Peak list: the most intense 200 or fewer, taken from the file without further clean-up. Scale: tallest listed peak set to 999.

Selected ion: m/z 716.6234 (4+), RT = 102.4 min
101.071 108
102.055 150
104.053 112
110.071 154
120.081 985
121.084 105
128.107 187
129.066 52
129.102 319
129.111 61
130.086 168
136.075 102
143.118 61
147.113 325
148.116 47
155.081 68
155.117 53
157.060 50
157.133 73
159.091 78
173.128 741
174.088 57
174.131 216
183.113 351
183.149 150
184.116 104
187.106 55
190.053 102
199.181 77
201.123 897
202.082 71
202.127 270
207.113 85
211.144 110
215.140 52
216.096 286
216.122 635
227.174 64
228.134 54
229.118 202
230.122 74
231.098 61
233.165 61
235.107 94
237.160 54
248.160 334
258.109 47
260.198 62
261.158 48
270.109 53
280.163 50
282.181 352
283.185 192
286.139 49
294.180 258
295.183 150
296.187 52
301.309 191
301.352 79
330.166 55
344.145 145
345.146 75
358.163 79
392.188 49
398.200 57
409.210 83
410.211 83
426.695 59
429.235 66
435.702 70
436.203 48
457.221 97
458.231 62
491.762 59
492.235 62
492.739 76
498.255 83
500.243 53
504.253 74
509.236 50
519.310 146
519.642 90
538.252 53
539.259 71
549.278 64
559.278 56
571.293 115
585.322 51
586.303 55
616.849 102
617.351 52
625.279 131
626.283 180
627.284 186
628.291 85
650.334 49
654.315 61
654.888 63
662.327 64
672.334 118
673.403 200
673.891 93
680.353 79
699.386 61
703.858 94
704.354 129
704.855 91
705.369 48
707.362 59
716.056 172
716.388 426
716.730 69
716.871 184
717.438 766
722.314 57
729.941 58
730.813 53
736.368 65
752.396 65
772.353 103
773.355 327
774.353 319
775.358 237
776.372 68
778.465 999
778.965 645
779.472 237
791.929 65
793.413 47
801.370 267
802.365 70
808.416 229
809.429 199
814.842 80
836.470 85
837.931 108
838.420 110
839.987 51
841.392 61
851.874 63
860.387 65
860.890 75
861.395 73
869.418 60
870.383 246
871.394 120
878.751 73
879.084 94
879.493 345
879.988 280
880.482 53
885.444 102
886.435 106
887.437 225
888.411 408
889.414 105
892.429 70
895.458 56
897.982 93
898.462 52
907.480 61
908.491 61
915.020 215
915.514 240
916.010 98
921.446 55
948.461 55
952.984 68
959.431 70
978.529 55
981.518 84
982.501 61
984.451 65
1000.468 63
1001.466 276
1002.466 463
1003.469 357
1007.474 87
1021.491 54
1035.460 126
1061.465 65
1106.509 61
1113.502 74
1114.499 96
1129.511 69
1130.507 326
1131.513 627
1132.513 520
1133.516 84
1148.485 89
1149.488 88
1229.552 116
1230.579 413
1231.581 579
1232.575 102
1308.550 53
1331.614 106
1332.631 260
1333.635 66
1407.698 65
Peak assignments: 102.06: imm E | 120.08: imm F | 121.08: imm F isotope | 129.10: y1-H2O | 130.09: y1-NH3 | 136.08: imm Y | 147.11: y1 | 148.12: y1 isotope | 187.11: a2 | 248.16: y2 | 330.17: int. LDT | 392.19: b7-H2O^2+ | 435.70: b8-H2O^2+ | 436.20: b8-H2O^2+ isotope | 500.24: b4 | 509.24: b9-H2O^2+ | 519.31: y14^3+ | 519.64: y14^3+ isotope | 571.29: b5 | 616.85: y11^2+ | 617.35: y11^2+ isotope | 654.32: b6-H2O | 672.33: b6 | 673.40: y12^2+ | 729.94: y13^2+ | 778.47: y14^2+ | 778.97: y14^2+ isotope | 779.47: y14^2+ 2nd isotope | 801.37: b7 | 870.38: b8-H2O | 871.39: b8-H2O isotope | 879.49: y16^2+ | 879.99: y16^2+ isotope | 880.48: y16^2+ 2nd isotope | 888.41: b8 | 889.41: b8 isotope | 915.02: y17^2+ | 915.51: y17^2+ isotope | 916.01: y17^2+ 2nd isotope | 1007.47: a9 | 1035.46: b9 | 1106.51: b10 | 1308.55: b12
Match: N[Deamidated]VREATESFASDPILYRPVAVALDTK
Assignment confidence: 85%
Mods: deamidation on N1
Molecular formula: C127H203N33O42
Calculated monoisotopic mass: 2862.4763 Da
Bond coverage: 13 of 25
Neutral mass: 2862.464 Da

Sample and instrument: The material is from Mus musculus. The sample: strain: C57BL/10J; extract: SDS lysate, MED FASP LysC and trypsin digest. Proteolysis was carried out with trypsin. Fragment spectra were generated by HCD and measured on Q Exactive HF.